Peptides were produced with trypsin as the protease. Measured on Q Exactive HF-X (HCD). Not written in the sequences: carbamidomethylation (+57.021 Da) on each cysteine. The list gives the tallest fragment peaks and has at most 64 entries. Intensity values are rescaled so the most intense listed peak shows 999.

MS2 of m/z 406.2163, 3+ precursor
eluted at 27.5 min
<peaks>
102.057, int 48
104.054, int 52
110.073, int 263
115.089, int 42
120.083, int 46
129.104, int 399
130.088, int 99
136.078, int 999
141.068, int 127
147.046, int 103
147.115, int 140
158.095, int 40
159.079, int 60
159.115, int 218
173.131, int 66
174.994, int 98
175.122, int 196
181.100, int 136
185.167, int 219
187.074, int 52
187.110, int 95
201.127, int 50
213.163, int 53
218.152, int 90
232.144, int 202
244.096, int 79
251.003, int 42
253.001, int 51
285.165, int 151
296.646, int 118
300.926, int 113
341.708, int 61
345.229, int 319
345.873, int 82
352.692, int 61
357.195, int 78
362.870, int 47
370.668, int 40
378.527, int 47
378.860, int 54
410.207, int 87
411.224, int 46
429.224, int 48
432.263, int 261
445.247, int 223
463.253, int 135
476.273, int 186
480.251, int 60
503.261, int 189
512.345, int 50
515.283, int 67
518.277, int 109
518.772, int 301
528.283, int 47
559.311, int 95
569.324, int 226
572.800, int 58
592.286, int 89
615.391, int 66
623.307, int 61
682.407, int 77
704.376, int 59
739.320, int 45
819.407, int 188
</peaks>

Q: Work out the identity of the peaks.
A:
| m/z | ion |
|---|---|
| 136.078 | imm Y |
| 518.772 | y9-NH3++ |
| 110.073 | imm H |
| 432.263 | y4 |
| 569.324 | y5 |
| 175.122 | y1 |
| 285.165 | y5++ |
| 463.253 | y8++ |
| 518.277 | y9-H2O++ |
| 682.407 | y6 |
| 341.708 | y6++ |
| 102.057 | imm E |
| 158.095 | y1-NH3 |

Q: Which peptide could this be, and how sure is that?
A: YQNELHGTVR
Estimated probability: 90%
Also possible: none

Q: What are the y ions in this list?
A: y1, y4, y5, y6 and y8.

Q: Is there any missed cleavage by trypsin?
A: No site was missed.

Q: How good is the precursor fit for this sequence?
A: Taking 406.2072 as the calculated m/z, the error equals +22.5 ppm.

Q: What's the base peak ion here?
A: The peak at m/z 136.078 is the ion imm Y, which here means the immonium ion of tyrosine.